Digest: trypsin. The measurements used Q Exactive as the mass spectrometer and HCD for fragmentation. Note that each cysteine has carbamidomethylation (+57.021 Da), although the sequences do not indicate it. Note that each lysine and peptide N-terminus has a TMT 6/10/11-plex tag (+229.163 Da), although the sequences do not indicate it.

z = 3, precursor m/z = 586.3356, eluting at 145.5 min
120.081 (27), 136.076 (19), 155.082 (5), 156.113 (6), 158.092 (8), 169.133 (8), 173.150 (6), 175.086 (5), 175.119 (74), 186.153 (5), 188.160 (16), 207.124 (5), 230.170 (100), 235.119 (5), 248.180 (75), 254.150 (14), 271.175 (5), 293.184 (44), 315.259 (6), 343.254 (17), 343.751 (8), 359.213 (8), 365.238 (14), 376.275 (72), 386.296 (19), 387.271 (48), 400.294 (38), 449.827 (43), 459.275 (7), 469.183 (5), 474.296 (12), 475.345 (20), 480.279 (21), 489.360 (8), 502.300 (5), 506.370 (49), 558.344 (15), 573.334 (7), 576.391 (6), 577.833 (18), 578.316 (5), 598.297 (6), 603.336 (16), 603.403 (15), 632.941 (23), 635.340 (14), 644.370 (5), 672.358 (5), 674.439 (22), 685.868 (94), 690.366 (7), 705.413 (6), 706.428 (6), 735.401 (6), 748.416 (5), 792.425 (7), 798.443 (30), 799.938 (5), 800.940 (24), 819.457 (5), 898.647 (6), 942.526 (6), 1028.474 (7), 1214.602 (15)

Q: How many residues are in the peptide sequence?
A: Residue count: 14.

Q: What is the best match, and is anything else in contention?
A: {"LMESLRGPAADVIR": 0.99}

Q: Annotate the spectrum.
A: 230.170 -> tag ion; 685.868 -> b11^2; 175.119 -> y1; 387.271 -> y3; 798.443 -> y8; 480.279 -> b6^2; 577.833 -> y11^2; 343.254 -> b1; 603.336 -> b3; 474.296 -> b2; 158.092 -> y1-NH3; 690.366 -> b4; 573.334 -> y5; 735.401 -> b12^2; 942.526 -> b6-NH3; 315.259 -> a1; 644.370 -> y6; 672.358 -> b4-H2O; 271.175 -> y2-NH3; 502.300 -> y4